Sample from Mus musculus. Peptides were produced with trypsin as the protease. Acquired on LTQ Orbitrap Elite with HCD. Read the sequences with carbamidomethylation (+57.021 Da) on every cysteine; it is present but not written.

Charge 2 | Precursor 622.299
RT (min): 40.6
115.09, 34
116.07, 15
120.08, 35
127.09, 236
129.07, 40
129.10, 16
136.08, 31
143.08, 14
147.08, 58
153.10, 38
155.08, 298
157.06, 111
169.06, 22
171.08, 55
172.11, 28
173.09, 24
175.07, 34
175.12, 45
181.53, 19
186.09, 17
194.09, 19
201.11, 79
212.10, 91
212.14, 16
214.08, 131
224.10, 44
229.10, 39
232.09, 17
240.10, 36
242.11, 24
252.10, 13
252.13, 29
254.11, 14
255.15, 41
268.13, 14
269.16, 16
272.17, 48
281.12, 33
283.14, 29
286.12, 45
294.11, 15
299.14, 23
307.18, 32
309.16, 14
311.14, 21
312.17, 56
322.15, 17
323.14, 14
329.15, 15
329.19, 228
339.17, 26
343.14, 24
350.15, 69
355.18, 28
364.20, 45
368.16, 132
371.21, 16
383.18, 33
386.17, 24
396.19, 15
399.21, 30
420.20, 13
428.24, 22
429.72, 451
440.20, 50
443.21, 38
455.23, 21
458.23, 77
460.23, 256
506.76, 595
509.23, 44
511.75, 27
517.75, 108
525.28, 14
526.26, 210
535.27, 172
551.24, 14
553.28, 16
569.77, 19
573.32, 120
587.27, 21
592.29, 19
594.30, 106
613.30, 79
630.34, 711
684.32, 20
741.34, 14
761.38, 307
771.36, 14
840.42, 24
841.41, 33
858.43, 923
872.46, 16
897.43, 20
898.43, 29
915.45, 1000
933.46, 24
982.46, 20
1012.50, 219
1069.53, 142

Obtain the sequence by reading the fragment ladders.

The precursor appears at m/z 622.299 with charge 2+; its neutral mass is 1242.583 Da.

y series from the C-terminal end, starting value H2O + H+ (19.018):
y1 175.12: +156.10 = R
y2 272.17: +97.05 = P
y3 329.19: +57.02 = G
y4 460.23: +131.04 = M
y5 573.32: +113.09 = L/I
y6 630.34: +57.02 = G
y7 761.38: +131.04 = M
y8 858.43: +97.05 = P
y9 915.45: +57.02 = G
y10 1012.50: +97.05 = P
y11 1069.53: +57.03 = G
From the last y ion up to MH+: 174.06 = tentatively S + S

The b ions, taken from the N-terminus, build up from a proton (1.007):
b2 175.07: +174.06 = tentatively S + S
b3 232.09: +57.02 = G
b4 329.15: +97.06 = P
b5 386.17: +57.02 = G

The steps fix {174.06}GPGPMGLMGPR, where a mass stands for residues that they leave open. Mass does not tell L from I, so L stands for either.

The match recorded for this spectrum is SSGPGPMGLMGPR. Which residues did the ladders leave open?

Gap 174.06 -> SS (174.064)
The whole peptide comes to 1242.585 Da, against 1242.583 measured.

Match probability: 99%
Identified fragments: internal-GP-CO (127.09); a(2) (147.08); internal-GP (155.08); b(2)-H2O (157.06); b(2) (175.07); y(1) (175.12); internal-PM-CO (201.11); internal-GPG (212.10); b(3)-H2O (214.08); internal-SGP-H2O (224.10); internal-PM (229.10); b(3) (232.09); internal-SGP (242.11); internal-PGP (252.13); y(2)-NH3 (255.15); y(2) (272.17); internal-GPM (286.12); internal-SGPG (299.14); internal-GPGP (309.16); b(4)-H2O (311.14); y(3)-NH3 (312.17); b(4) (329.15); y(3) (329.19); internal-GPMG (343.14); b(5)-H2O (368.16); internal-PGPM (383.18); b(5) (386.17); internal-PMGL (399.21); y(8)++ (429.72); internal-PGPMG (440.20); y(4)-NH3 (443.21); y(9)++ (458.23); y(4) (460.23); y(10)++ (506.76); y(11)++ (535.27); internal-PGPMGL (553.28); y(5) (573.32); internal-PMGLMG (587.27); parent-H2O++ (613.30); y(6) (630.34); y(7) (761.38); y(8)-NH3 (841.41); y(8) (858.43); y(9)-NH3 (898.43); y(9) (915.45); y(10) (1012.50); y(11) (1069.53)